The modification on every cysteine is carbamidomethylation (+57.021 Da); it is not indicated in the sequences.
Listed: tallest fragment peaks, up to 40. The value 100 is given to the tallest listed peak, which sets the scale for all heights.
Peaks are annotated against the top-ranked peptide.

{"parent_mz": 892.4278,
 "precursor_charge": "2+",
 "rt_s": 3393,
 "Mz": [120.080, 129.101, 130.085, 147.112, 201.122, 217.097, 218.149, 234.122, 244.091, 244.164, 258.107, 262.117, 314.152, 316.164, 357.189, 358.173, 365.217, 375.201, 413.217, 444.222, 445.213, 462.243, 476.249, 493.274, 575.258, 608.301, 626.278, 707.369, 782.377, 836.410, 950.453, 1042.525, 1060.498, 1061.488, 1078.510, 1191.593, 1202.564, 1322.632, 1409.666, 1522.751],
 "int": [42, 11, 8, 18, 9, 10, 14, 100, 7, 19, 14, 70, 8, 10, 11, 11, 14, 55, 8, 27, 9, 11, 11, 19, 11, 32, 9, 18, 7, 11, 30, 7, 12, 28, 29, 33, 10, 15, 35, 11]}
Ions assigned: F immonium 120.08; y1-H2O 129.10; y1-NH3 130.09; y1 147.11; y2-NH3 201.12; y2 218.15; a2 234.12; int NE 244.09; b2 262.12; b3-H2O 357.19; b3-NH3 358.17; y3 365.22; b3 375.20; b4-H2O 444.22; y4-NH3 476.25; y4 493.27; b5-H2O 575.26; y5 608.30; y6 707.37; y7 836.41; y8 950.45; y9-H2O 1060.50; y9-NH3 1061.49; y9 1078.51; y10 1191.59; y11 1322.63; y12 1409.67; y13 1522.75
Call: NFLSMIQNEVDQFAK, 0.90
Elemental formula: C79H122N20O25S | Monoisotopic mass: 1782.8611 Da | Precursor error: -11.2 ppm | Matched intensity: 85% | Backbone bonds with an ion: 13 of 14 | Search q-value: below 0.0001 | Residues the ladder does not order: N1-F2

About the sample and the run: The protein sample was treated with trypsin for digestion. Fragmentation: HCD; instrument: Orbitrap Exploris 480.